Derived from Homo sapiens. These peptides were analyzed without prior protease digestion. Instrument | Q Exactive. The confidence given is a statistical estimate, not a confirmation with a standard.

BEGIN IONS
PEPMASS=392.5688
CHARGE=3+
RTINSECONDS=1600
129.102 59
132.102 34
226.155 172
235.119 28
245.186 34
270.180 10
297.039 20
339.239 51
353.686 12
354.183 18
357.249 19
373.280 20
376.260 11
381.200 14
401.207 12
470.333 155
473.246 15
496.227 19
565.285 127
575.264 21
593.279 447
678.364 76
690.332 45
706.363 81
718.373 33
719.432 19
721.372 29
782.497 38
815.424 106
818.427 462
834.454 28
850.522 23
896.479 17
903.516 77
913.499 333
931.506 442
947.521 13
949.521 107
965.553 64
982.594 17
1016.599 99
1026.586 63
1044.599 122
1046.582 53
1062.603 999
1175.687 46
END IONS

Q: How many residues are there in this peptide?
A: The peptide has 10 residues.

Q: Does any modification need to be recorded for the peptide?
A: No, there is none to report.

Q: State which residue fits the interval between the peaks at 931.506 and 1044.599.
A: Subtraction gives 113.093, which matches the residue mass of leucine or isoleucine (L/I) (113.084).

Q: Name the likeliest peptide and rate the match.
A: LPDRSHPKLL
Match probability: 99%

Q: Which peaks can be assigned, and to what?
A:
| m/z | ion |
|---|---|
| 132.102 | y1 |
| 245.186 | y2 |
| 373.280 | y3 |
| 470.333 | y4 |
| 850.522 | y7 |
| 965.553 | y8 |
| 1062.603 | y9 |
| 706.363 | b6 |
| 353.686 | b6^2 |
| 931.506 | b8 |
| 1044.599 | b9 |
| 913.499 | b8-18 |
| 1026.586 | b9-18 |
| 678.364 | a6 |
| 903.516 | a8 |
| 1016.599 | a9 |
| 1175.687 | precursor |
| 226.155 | int. PK |
| 235.119 | int. HP |
| 339.239 | int. PKL |
| 381.200 | int. RSH |
| 496.227 | int. DRSH |
| 593.279 | int. PDRSH |
| 690.332 | int. PDRSHP |

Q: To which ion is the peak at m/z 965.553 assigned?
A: m/z 965.553 is assigned as y8, that is, the last 8 residues (DRSHPKLL), charge 1+.

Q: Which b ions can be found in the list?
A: b6, b8 and b9.